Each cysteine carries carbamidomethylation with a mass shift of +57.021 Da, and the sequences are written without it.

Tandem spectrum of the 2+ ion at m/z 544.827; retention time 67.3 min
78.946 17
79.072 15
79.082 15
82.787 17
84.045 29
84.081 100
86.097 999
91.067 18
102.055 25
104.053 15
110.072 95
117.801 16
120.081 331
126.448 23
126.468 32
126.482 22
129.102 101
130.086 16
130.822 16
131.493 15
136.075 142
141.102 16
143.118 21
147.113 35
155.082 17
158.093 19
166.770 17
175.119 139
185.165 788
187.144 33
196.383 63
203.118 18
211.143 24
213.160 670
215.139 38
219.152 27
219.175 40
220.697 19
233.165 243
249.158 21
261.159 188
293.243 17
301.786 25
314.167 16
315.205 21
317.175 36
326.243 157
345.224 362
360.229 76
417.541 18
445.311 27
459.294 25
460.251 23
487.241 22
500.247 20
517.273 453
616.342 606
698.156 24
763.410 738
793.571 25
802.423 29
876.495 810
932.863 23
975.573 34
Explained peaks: 86.097 [L/I immonium], 120.081 [F immonium], 158.093 [y(1)-NH3], 175.119 [y(1)], 185.165 [a(2)], 213.160 [b(2)], 233.165 [internal-LF-CO], 261.159 [internal-LF], 326.243 [b(3)], 345.224 [y(3)], 360.229 [internal-VLF], 459.294 [internal-VLFV], 460.251 [y(4)], 500.247 [y(5)-NH3], 517.273 [y(5)], 616.342 [y(6)], 763.410 [y(7)], 876.495 [y(8)]
Candidate: LVLFVGDGLR 0.99
Chemical formula: C51H85N13O13
Calculated monoisotopic mass: 1087.6390 Da
Intensity explained: 82%
Backbone bonds with an ion: 7 of 9
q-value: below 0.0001
Protein match: GPI ethanolamine phosphate transferase 1 (SMACR_01837, A0A8S9A8C9)
Position in protein: 55-64
Taxon: Sordaria macrospora
Precursor neutral mass: 1087.639 Da

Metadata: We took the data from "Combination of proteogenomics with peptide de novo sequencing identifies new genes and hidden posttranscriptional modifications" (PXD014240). Species: Sordaria macrospora. Experimental condition: strain: R19027 (wild type); genotype: wild type; genome: PRJNA391581; material: mycelium; time: 7 days; medium: BMM liquid medium; method: trypsin digestion, pH 8. Protein cleavage by trypsin.